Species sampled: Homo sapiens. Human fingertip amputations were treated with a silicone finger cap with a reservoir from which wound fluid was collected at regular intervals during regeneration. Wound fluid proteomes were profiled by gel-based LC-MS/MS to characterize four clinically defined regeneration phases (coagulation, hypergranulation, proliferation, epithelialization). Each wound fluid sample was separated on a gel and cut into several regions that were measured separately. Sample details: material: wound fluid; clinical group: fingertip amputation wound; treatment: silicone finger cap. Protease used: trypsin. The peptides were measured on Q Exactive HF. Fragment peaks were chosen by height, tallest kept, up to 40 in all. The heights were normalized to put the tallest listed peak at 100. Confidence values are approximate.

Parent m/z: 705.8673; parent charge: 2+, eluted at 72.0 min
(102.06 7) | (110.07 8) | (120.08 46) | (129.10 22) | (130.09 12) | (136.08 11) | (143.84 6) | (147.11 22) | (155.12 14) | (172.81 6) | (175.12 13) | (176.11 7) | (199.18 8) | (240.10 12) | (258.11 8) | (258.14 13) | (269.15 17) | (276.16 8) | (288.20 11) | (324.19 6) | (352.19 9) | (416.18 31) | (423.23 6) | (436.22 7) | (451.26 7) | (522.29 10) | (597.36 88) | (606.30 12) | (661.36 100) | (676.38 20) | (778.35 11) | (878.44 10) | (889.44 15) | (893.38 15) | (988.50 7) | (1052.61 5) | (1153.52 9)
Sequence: [Delta:H(2)C(2)]-KGTNYLADVFEK (prob. 0.60)
Precursor neutral mass: 1409.720 Da
Annotated peaks: 147.11 is y1 | 276.16 is y2 | 423.23 is y3 | 522.29 is y4 | 155.12 is b1 | 352.19 is b6^2+ | 889.44 is b8 | 988.50 is b9 | 129.10 is y1-18 | 130.09 is y1-17 | 258.14 is y2-18 | 436.22 is b8-18^2+ | 102.06 is imm(E) | 120.08 is imm(F) | 136.08 is imm(Y)